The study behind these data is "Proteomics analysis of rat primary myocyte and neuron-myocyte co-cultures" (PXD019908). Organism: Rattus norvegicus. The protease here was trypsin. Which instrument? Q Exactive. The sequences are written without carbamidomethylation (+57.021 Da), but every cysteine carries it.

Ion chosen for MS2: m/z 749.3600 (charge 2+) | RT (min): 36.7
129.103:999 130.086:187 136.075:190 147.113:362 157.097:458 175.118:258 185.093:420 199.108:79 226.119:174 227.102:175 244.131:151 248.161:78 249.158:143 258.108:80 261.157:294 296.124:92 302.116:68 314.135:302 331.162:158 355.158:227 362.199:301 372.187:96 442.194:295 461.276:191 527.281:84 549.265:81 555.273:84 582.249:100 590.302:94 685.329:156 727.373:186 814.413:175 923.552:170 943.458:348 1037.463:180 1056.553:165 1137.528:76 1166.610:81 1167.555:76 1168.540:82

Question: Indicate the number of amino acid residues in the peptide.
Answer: 13 residues in total.

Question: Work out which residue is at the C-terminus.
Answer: Residue: lysine (K).

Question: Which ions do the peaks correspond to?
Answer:
147.113: y1
261.157: y2
362.199: y3
461.276: y4
727.373: y6
814.413: y7
943.458: y8
185.093: b2
314.135: b3
442.194: b4
555.273: b5
1037.463: b9
129.103: y1-18
130.086: y1-17
244.131: y2-17
1167.555: y10-17
296.124: b3-18
157.097: a2
527.281: a5
199.108: int(PE-28)
227.102: int(PE)
258.108: int(EQ)

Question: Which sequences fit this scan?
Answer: SPEQIESHEVTNK (very strong, 99%)

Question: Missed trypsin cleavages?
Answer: Missed cleavages: none.